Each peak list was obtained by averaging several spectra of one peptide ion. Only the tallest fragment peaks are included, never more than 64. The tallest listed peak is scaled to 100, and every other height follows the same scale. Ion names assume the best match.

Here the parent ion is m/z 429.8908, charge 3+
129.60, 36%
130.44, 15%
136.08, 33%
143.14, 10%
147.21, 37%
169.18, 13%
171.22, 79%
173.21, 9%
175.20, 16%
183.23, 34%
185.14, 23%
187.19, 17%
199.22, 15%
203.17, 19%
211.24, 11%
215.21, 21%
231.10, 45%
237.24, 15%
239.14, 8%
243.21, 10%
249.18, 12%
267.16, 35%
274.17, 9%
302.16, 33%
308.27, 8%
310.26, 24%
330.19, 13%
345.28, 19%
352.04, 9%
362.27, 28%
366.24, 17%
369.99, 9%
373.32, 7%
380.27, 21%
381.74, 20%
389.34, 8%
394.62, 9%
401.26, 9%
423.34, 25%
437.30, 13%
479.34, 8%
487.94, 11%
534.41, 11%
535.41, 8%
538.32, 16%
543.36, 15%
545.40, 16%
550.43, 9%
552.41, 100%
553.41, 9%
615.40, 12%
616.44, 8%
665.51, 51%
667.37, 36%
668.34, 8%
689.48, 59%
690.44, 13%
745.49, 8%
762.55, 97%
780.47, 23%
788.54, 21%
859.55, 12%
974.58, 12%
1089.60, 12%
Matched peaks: y(4) at 552.41, a(2) at 171.22, y(5) at 689.48, y(1) at 147.21, imm(Y) at 136.08, y(3) at 423.34, y(2) at 310.26, y(6) at 788.54, y(5)^2 at 345.28, y(9)^2 at 545.40, b(2) at 199.22, y(5) 13C at 690.44, y(7) at 859.55, y(9) at 1089.60, y(8) at 974.58, y(4)-18 at 534.41, y(8)^2 at 487.94, a(4) at 401.26, y(4) 13C at 553.41
Peptide call: VVDDAVHELYK
Probability: 0.99
Not ruled out: none close
Mods: none | Molecular formula: C58H90N14O19 | Calculated monoisotopic mass: 1286.6507 Da | Explained intensity: 38% | Bond coverage: 9 of 10 | Residues the ladder does not order: none

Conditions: The biological material was derived from Zea mays. Fragmentation by HCD. Fragments were measured at unit resolution, so match them within 0.5 m/z.